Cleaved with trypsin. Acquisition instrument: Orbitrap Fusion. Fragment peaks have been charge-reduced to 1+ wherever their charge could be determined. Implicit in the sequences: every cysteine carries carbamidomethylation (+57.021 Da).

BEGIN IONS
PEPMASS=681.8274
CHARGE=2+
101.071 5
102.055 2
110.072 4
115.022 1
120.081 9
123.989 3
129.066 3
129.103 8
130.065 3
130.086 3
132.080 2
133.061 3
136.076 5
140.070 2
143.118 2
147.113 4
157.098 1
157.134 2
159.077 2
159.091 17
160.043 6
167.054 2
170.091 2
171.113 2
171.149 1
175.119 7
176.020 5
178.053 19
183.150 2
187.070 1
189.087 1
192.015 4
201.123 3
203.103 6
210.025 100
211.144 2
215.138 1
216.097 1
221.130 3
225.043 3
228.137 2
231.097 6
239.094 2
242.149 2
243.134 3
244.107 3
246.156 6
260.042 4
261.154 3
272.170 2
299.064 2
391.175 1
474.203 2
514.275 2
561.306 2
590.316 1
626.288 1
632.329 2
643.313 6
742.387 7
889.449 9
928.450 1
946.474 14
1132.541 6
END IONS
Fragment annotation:
101.071  immonium Q
102.055  immonium E
120.081  immonium F
159.091  immonium W
175.119  y1
203.103  a2
231.097  b2
272.170  y2
391.175  internal WGF
474.203  b4
514.275  y4
626.288  y5-NH3
643.313  y5
742.387  y6
889.449  y7
928.450  y8-H2O
946.474  y8
1132.541  y9
Possible identities:
1. TEWGFVEQNPR - 99%
Elemental formula: C61H87N17O19
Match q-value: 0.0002
Precursor neutral mass: 1361.640 Da